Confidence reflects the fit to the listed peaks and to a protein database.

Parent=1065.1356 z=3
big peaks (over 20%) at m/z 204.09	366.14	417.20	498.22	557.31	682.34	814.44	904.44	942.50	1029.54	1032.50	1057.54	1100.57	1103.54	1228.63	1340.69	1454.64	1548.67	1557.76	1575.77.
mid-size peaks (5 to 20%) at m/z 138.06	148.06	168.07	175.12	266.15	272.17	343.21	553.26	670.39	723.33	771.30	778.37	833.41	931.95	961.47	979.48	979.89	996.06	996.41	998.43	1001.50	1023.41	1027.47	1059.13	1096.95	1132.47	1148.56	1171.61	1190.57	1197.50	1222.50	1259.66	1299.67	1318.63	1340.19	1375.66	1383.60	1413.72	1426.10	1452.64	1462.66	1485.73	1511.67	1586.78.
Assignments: 175.12: y1 +R, 272.17: y2 +P, 343.21: y3 +A, 1001.50: y9, 1148.56: y10 +F, 1023.41: b18++, 1096.95: b19++ +F, 1132.47: b20++ +A, 1426.10: b25++, 1059.13: precursor-H2O+++
Top hit: RTDSTHSSNESEYTFSSEFAETEDIAPR
Confidence: 60%
Alternatives: something else (confidence 40%)
Neutral mass: 3192.385 Da

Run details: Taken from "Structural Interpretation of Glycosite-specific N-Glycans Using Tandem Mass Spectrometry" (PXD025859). Sample details: organism: Mus musculus; material: brain; treatment: hexosaminidase. Enzyme used for proteolysis: trypsin. Fragmentation by HCD; spectra measured on Orbitrap Fusion Lumos.